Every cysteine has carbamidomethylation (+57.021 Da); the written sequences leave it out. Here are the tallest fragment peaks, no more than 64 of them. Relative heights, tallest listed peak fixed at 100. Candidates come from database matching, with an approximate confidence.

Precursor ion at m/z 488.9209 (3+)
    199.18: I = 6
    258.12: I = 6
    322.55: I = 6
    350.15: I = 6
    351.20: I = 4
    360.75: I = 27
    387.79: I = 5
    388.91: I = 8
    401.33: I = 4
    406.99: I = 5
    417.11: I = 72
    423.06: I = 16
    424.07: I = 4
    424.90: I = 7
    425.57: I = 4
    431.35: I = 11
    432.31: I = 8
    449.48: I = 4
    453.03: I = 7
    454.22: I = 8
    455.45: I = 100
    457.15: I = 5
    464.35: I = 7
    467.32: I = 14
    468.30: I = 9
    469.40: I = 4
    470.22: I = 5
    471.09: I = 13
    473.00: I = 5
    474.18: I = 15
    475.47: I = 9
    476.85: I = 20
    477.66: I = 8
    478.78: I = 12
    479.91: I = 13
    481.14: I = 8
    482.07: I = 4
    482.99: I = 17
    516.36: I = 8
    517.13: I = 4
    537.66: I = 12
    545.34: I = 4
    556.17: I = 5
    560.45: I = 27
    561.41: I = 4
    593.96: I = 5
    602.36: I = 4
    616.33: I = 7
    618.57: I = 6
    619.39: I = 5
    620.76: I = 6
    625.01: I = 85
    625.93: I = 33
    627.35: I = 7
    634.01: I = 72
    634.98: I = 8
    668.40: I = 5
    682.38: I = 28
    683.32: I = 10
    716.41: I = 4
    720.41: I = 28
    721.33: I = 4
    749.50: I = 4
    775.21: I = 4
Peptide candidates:
  TPFWSSDKDLLR (confidence 65%)
  TPFWSSDKDILR (confidence 30%)
These differ only by I and L, which have the same mass.
Observed mass: 1463.741 Da
Annotation for the first candidate:
199.18 → b2
401.33 → y3
423.06 → y10^3+
455.45 → y11^3+
467.32 → y8^2+
475.47 → b8^2+
482.99 → parent-H2O^3+
516.36 → y4
560.45 → y9^2+
625.01 → y10-H2O^2+
634.01 → y10^2+
682.38 → y11^2+

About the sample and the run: The sample under study is from Ceratopteris richardii. The sample: run type: fraction series; material: frond extract; extract: native extract, size exclusion chromatography. For digestion, trypsin was used. These spectra were measured on Orbitrap Fusion. Fragment tolerance: 0.5 m/z.